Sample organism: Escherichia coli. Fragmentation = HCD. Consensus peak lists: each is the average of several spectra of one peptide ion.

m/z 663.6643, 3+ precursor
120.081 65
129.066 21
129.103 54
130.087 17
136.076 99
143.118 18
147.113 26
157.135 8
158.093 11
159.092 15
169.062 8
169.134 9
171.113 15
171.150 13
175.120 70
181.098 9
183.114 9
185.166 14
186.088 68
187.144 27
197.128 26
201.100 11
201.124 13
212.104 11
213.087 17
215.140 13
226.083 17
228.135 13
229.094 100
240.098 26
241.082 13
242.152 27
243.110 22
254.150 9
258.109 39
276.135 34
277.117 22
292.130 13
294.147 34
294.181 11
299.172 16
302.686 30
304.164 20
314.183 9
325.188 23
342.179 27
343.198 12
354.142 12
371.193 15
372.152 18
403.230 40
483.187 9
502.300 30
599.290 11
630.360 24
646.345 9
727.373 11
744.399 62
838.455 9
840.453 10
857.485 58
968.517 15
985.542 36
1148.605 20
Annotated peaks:
175.120  y1
304.164  y2
403.230  y3
502.300  y4
630.360  y5
744.399  y6
857.485  y7
985.542  y8
1148.605  y9
229.094  b2
342.179  b3
599.290  b5
158.093  y1-NH3
727.373  y6-NH3
840.453  y7-NH3
968.517  y8-NH3
201.100  a2
314.183  a3
228.135  internal LN
240.098  internal QE-H2O
242.152  internal QI
243.110  internal NQ
258.109  internal QE
292.130  internal QY
354.142  internal QEN-H2O
371.193  internal IQE
372.152  internal QEN
136.076  immonium Y
Candidates:
1) [Carbamyl]-GQIQENQYQLNQVVER | 99%
Species: Escherichia coli; Stretches of unproven order: G1-Q2, Q4-E5, N6-Q7